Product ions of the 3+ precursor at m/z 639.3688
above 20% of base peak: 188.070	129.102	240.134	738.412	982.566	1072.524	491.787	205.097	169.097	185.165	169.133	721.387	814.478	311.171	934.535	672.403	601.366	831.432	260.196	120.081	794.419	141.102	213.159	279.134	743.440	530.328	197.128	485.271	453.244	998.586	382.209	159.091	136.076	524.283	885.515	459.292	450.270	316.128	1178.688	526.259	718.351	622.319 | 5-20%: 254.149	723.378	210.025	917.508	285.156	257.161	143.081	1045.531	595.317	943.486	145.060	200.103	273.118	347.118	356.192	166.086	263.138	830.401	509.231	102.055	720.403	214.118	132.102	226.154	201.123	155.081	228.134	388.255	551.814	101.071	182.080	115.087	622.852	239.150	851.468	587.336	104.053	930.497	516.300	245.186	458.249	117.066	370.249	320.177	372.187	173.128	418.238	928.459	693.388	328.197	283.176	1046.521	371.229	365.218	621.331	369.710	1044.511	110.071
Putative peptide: LVTGNPGVPVPAAAAAAAQKL
Confidence: 0.99
Molecular formula: C86H146N24O25
Theoretical neutral mass: 1915.0891 Da
Share of listed intensity explained: 45%
Backbone bonds with an ion: 15 of 20
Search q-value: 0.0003
From protein: Muscleblind-like protein 1 (MBNL1, Q9NR56)
Position in protein: 156-176
Observed mass: 1915.085 Da
Cleavage: one end was not made by the enzyme
Residues whose order the peaks leave open: L1-V2, T3-G4, P6-V8, P9-V10
What each peak is: 101.071 = immonium Q; 132.102 = y1; 185.165 = a2; 213.159 = b2; 214.118 = internal AAA; 240.134 = internal PAA; 254.149 = internal PGV; 260.196 = y2; 273.118 = internal TGN; 285.156 = internal AAAA; 311.171 = internal PAAA; 328.197 = internal AQK; 365.218 = internal PVPA; 371.229 = b4; 372.187 = internal VTGN; 382.209 = internal PAAAA; 388.255 = y3; 450.270 = internal PGVPV; 453.244 = internal PAAAAA; 459.292 = y4; 485.271 = b5; 491.787 = y11++; 530.328 = y5; 601.366 = y6; 621.331 = b7-H2O; 622.319 = b7-NH3; 672.403 = y7; 720.403 = b8-H2O; 721.387 = b8-NH3; 738.412 = b8; 743.440 = y8; 814.478 = y9; 885.515 = y10; 917.508 = b10-NH3; 934.535 = b10; 982.566 = y11; 1178.688 = y13

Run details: The sample was sourced from Homo sapiens. Conditions of this sample: material: prefrontal cortex, sarkosyl-insoluble filament extract; clinical group: FTLD-TDP type C; extract: sarkosyl-insoluble, chymotrypsin digest; fraction: 2. The peptides come from proteins digested with chymotrypsin. MS2 spectra: HCD, acquired on Q Exactive Plus.